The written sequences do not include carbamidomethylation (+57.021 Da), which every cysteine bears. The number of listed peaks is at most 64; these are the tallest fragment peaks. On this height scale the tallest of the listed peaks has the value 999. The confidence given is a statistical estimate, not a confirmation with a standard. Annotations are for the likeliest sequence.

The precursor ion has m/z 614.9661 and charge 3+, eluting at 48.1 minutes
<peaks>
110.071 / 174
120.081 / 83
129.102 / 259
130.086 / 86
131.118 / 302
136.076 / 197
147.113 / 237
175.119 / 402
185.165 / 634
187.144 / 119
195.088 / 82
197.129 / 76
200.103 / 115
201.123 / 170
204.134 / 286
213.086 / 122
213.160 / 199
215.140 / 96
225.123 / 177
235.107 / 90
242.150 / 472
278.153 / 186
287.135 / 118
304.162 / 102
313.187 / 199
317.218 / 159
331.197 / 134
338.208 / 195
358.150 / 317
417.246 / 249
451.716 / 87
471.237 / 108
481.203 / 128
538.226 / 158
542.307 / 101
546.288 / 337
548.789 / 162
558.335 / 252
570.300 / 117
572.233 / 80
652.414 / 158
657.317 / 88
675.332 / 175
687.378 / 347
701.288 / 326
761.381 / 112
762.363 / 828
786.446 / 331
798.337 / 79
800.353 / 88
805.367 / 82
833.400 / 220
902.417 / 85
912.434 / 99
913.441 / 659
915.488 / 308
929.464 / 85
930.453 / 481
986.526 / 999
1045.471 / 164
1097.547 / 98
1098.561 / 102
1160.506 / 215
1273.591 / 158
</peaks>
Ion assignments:
mz,ion
175.119,y_1
304.162,y_2
417.246,y_3
546.288,y_4
675.332,y_5
762.363,y_6
833.400,y_7
930.453,y_8
1045.471,y_9
1160.506,y_10
1273.591,y_11
213.160,b_2
570.300,b_5
913.441,b_8
287.135,y_2-17
657.317,y_5-18
912.434,y_8-18
185.165,a_2
542.307,a_5
195.088,GH internal
213.086,DP internal
358.150,YGH internal
471.237,YGHL internal
481.203,HLDD internal
110.071,H immonium
136.076,Y immonium
Call: IVYGHLDDPASQ(deam)EIER
Match confidence: 99%
Mods: deamidation on Q12 | Molecular formula: C80H123N21O29 | Calculated mass: 1841.8796 Da | Error: -1.7 ppm | Matched intensity: 47% | Backbone bonds with an ion: 12 of 15 | Protein's organism: Homo sapiens

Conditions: This sample is of Homo sapiens origin. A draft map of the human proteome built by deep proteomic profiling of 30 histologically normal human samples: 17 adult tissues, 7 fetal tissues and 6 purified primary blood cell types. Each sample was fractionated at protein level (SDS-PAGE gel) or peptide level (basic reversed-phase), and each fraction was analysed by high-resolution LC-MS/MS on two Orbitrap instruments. Recorded for this sample: clinical group: histologically normal; time: adult; material: retina; extract: basic reversed-phase peptide fractionation; method: basic reversed-phase fractionation, LTQ Orbitrap Elite; fraction: 04. Protein digestion was performed with trypsin. How were the ions fragmented? By HCD.